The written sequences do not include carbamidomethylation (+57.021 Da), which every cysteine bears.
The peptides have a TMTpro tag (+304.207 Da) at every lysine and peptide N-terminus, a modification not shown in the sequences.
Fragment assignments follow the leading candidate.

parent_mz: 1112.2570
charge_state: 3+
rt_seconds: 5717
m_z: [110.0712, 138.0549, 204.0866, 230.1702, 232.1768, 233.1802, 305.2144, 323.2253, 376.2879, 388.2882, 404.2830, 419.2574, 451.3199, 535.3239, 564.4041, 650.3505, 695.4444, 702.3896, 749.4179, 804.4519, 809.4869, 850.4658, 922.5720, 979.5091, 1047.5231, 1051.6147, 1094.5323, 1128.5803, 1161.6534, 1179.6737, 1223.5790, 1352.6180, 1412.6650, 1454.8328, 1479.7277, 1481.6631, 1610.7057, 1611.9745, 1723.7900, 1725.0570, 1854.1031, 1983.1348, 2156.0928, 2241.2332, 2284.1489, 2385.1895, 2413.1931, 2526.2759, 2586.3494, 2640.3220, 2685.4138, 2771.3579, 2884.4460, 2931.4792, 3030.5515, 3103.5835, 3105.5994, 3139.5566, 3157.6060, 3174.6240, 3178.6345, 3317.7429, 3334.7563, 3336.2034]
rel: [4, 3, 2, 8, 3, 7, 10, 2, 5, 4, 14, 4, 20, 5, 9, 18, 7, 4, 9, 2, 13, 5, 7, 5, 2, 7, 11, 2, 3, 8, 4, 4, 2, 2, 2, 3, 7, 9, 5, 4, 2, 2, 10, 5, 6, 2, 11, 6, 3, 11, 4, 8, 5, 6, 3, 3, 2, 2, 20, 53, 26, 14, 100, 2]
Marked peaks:
451.32 y1 +K
564.40 y2 +L
695.44 y3 +M
809.49 y4 +N
922.57 y5 +I
1051.61 y6 +E
1179.67 y7 +Q
1611.97 y8 +K
1725.06 y9 +I
1854.10 y10 +E
1983.13 y11 +E
2241.23 y13 +EE
2586.35 y16 +TED
2685.41 y17 +V
2931.48 y19 +MD
404.28 b1 +V
535.32 b2 +M
650.35 b3 +D
749.42 b4 +V
850.47 b5 +T
979.51 b6 +E
1094.53 b7 +D
1223.58 b8 +E
1352.62 b9 +E
1481.66 b10 +E
1610.71 b11 +E
1723.79 b12 +I
2156.09 b13 +K
2284.15 b14 +Q
2413.19 b15 +E
2526.28 b16 +I
2640.32 b17 +N
2771.36 b18 +M
2884.45 b19 +L
1161.65 y7-H2O
376.29 a1
2385.19 a15
3334.76 prec
305.21 cleaved tag
Match: VMDVTEDEEEEIKQEINMLK - near certain, 99%
Modified residues: only the fixed ones | Chemical formula: C125[13C]21H243N27[15N]6O49S2 | Monoisotopic mass: 3333.7505 Da | Error: -0.4 ppm | Intensity explained: 67% | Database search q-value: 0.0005 | Taxon: Rattus norvegicus | Neutral mass: 3333.749 Da

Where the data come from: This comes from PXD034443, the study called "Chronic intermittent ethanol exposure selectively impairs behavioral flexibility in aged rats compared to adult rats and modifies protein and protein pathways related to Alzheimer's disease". Sample species: Rattus norvegicus. The sample: material: hippocampus; time: aged (70 weeks old at start); tmt mix: ethanol gavage and water gavage rats; fraction: 19. The digestion used trypsin. Acquisition instrument: Q Exactive HF.